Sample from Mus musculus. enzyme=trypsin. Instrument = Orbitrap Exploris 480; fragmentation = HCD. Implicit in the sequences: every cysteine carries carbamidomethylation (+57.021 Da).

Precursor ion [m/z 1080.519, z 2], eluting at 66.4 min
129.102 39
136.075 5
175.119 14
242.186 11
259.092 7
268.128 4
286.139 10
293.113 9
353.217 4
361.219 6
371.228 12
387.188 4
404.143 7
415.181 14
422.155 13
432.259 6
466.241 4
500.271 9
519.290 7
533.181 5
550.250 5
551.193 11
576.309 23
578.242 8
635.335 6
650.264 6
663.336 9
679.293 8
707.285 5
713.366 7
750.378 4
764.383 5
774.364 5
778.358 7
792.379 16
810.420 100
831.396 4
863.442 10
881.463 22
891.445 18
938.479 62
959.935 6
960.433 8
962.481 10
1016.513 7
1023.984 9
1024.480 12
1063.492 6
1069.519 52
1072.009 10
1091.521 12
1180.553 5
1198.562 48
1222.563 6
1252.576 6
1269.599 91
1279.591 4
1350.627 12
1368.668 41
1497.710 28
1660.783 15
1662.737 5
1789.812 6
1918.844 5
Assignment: IKEEYEVAEMGAPHGSASVR (confidence 99%)
Monoisotopic mass: 2159.0317 Da
Intensity explained: 84%
Source protein: Interferon-induced transmembrane protein 3 (Ifitm3, Q9CQW9)
Order taken from the database: S18-V19
Matched peaks: y1 +R 175.119, y3 +SV 361.219, y4 +A 432.259, y5 +S 519.290, y6 +G 576.309, y7 +H 713.366, y8 +P 810.420, y9 +A 881.463, y10 +G 938.479, y11 +M 1069.519, y12 +E 1198.562, y13 +A 1269.599, y14 +V 1368.668, y15 +E 1497.710, y16 +Y 1660.783, y17 +E 1789.812, y18 +E 1918.844, y18 2+ 959.935, y19 2+ +K 1023.984, b2 +IK 242.186, b3 +E 371.228, b4 +E 500.271, b5 +Y 663.336, b6 +E 792.379, b7 +V 891.445, b8 +A 962.481, b9 +E 1091.521, b10 +M 1222.563, b11 +G 1279.591, b12 +A 1350.627, y9-H2O 863.442, y12-H2O 1180.553, y13-NH3 1252.576, b3-H2O 353.217, b6-H2O 774.364, a5 635.335, a6 764.383, p-NH3 2+ 1072.009, EE internal 259.092, EY internal 293.113, KEE internal 387.188, EEY-H2O internal 404.143, EEY internal 422.155, KEEY internal 550.250, imm(Y) 136.075, y18 2+ iso1 960.433, y19 2+ iso1 1024.480